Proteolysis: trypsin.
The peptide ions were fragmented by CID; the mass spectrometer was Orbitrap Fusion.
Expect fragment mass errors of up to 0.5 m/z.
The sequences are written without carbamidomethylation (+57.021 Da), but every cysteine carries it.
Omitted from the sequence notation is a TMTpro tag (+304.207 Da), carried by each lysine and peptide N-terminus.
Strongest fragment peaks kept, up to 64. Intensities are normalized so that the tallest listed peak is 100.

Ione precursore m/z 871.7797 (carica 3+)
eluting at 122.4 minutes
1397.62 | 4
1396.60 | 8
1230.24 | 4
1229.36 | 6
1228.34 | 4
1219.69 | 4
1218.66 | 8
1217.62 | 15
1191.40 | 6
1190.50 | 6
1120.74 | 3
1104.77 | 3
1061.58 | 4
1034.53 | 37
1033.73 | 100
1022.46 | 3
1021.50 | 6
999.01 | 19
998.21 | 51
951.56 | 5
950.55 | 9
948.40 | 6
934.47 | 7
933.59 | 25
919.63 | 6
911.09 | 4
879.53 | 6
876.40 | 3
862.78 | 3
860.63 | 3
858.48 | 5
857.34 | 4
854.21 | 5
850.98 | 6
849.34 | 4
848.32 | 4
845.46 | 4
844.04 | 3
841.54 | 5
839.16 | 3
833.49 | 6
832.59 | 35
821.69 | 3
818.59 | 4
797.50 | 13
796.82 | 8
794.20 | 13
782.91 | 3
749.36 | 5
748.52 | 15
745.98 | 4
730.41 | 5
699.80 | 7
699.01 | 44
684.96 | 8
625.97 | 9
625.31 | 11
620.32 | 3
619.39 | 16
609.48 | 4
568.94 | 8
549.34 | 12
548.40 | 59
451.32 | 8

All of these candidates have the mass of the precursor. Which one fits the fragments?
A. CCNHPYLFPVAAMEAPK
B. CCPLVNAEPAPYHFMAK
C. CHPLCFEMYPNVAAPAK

Answer A: CCNHPYLFPVAAMEAPK. How many b and y ions does each candidate match? 20 for A, 4 for B and 6 for C.

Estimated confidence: 0.99
Annotation: {"y1": 451.32, "y2": 548.40, "y2 13C": 549.34, "b6^2+": 568.94, "y9^2+": 609.48, "y3": 619.39, "y3 13C": 620.32, "b2": 625.31, "b8^2+": 699.01, "y4": 748.52, "y4 13C": 749.36, "b10^2+": 796.82, "b11^2+": 832.59, "b4": 876.40, "y5": 879.53, "b13^2+": 933.59, "y6": 950.55, "y6 13C": 951.56, "b14^2+": 998.21, "y7": 1021.50, "y7 13C": 1022.46, "b15^2+": 1033.73, "y8": 1120.74, "y9": 1217.62, "y9 13C": 1218.66, "b8": 1396.60, "b8 13C": 1397.62}